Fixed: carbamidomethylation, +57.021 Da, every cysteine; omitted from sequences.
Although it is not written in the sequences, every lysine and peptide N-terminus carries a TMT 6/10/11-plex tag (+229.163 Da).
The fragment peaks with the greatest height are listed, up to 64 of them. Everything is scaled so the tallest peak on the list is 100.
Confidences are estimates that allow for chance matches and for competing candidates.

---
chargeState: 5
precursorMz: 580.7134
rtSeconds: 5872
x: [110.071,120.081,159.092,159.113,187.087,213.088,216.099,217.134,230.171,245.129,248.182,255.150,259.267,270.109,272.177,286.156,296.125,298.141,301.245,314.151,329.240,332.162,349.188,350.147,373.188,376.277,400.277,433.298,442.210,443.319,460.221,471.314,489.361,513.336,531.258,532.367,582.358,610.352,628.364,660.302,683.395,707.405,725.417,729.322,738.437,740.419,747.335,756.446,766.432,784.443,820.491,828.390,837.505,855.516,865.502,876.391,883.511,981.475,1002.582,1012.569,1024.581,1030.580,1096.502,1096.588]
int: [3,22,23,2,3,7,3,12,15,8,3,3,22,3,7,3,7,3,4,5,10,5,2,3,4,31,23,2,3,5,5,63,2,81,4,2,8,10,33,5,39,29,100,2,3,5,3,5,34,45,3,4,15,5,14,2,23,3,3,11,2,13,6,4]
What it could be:
  VAAPDTVFPFSQAESVWLPN[Deamidated]HK: 99%
Mods: deamidation on N20; Mass error: -0.5 ppm; Explained intensity: 85%; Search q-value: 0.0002; Source protein: Pyruvate dehydrogenase E1 component subunit beta (pdhB, P21882); Protein's organism: Bacillus subtilis; Neutral mass: 2898.531 Da; Order not fixed by the main ion series: P4-D5, P9-V16, W17-L18
Labelled peaks:
- 110.071: imm(H)
- 120.081: imm(F)
- 159.092: imm(W)
- 213.088: internal PD
- 216.099: internal SQ
- 217.134: internal FP-CO
- 230.171: cleaved tag
- 245.129: internal FP
- 286.156: internal VW
- 301.245: a1
- 314.151: internal PFS-H2O
- 329.240: b1
- 332.162: internal PFS
- 350.147: internal PN[Deamidated]H
- 373.188: internal SVW
- 376.277: y1
- 400.277: b2
- 443.319: a3
- 460.221: internal PFSQ
- 471.314: b3
- 513.336: y2
- 531.258: internal PFSQA
- 610.352: y3-H2O
- 628.364: y3
- 660.302: internal PFSQAE
- 683.395: b5
- 707.405: y4-H2O
- 725.417: y4
- 756.446: a6
- 766.432: b6-H2O
- 784.443: b6
- 855.516: a7
- 865.502: b7-H2O
- 883.511: b7
- 1002.582: a8
- 1012.569: b8-H2O
- 1024.581: y6
- 1030.580: b8

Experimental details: Derived from Bacillus subtilis PY79. Conditions of this sample: strain: PY79; material: mature spores; extract: high pH reversed-phase peptide fraction; fraction: 5. Digestion protease: trypsin. Instrument used: Orbitrap Fusion.